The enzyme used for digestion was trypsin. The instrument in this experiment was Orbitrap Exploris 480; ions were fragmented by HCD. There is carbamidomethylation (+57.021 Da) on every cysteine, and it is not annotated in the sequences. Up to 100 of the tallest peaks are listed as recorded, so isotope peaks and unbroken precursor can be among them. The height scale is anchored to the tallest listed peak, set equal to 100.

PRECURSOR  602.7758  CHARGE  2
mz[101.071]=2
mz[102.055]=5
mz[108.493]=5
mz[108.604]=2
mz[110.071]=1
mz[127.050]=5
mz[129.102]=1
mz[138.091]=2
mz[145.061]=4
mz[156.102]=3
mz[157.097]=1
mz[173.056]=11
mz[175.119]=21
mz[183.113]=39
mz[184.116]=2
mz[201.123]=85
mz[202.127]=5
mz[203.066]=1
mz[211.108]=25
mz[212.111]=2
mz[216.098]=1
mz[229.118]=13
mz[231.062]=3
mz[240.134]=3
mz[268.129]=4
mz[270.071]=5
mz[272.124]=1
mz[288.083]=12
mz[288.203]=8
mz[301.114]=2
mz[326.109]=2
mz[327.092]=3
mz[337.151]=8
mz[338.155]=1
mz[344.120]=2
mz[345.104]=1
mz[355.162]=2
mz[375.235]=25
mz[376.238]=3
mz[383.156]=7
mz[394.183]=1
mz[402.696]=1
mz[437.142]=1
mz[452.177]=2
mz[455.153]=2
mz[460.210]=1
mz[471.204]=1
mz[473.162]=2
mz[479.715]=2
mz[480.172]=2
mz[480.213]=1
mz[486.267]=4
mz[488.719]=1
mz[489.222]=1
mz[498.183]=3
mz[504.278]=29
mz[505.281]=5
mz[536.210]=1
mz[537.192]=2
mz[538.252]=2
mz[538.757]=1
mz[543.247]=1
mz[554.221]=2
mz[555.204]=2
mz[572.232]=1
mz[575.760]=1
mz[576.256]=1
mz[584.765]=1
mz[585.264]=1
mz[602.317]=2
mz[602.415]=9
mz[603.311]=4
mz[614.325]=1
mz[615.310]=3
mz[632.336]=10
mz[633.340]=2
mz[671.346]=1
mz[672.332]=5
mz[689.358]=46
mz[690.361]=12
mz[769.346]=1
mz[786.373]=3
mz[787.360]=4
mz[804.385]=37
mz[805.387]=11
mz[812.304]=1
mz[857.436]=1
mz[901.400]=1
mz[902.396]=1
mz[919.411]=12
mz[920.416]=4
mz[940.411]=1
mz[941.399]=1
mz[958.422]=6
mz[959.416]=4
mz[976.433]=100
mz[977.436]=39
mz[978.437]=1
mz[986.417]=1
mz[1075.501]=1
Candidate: EVGDDGQESIR
Match probability: 99%
Runners-up: none found
Theoretical neutral mass: 1203.5368 Da | Mass error: +0.2 ppm | Share of listed intensity explained: 82% | Bonds covered: 10 of 10 | From protein: Succinate dehydrogenase flavoprotein subunit (C0Q91_20825, D6B3C1) | Location: 556-566 | Organism: Streptomyces albidoflavus | Precursor neutral mass: 1203.537 Da | Order not fixed by the main ion series: none
Labelled peaks: 101.071 Q immonium | 102.055 a1 | 129.102 internal VG-CO | 145.061 internal GD-CO | 157.097 internal VG | 173.056 internal GD | 175.119 y1 | 201.123 a2 | 202.127 a2 M+1 | 203.066 internal DD-CO | 211.108 b2-H2O | 212.111 b2-H2O M+1 | 229.118 b2 | 231.062 internal DD | 268.129 b3-H2O | 272.124 internal VGD | 288.083 internal GDD | 288.203 y2 | 301.114 internal DGQ | 345.104 internal GDDG | 375.235 y3 | 376.238 y3 M+1 | 383.156 b4-H2O | 394.183 y7-NH3(2+) | 402.696 y7(2+) | 460.210 y8(2+) | 479.715 y9-H2O(2+) | 480.213 y9-H2O(2+) M+1 | 486.267 y4-H2O | 488.719 y9(2+) | 489.222 y9(2+) M+1 | 498.183 b5-H2O | 504.278 y4 | 505.281 y4 M+1 | 538.252 y10(2+) | 538.757 y10(2+) M+1 | 555.204 b6-H2O | 614.325 y5-H2O | 615.310 y5-NH3 | 632.336 y5 | 633.340 y5 M+1 | 671.346 y6-H2O | 672.332 y6-NH3 | 689.358 y6 | 690.361 y6 M+1 | 786.373 y7-H2O | 787.360 y7-NH3 | 804.385 y7 | 805.387 y7 M+1 | 812.304 b8-H2O | 901.400 y8-H2O | 902.396 y8-H2O M+1 | 919.411 y8 | 920.416 y8 M+1 | 958.422 y9-H2O | 976.433 y9 | 977.436 y9 M+1 | 978.437 y9 M+2 | 1075.501 y10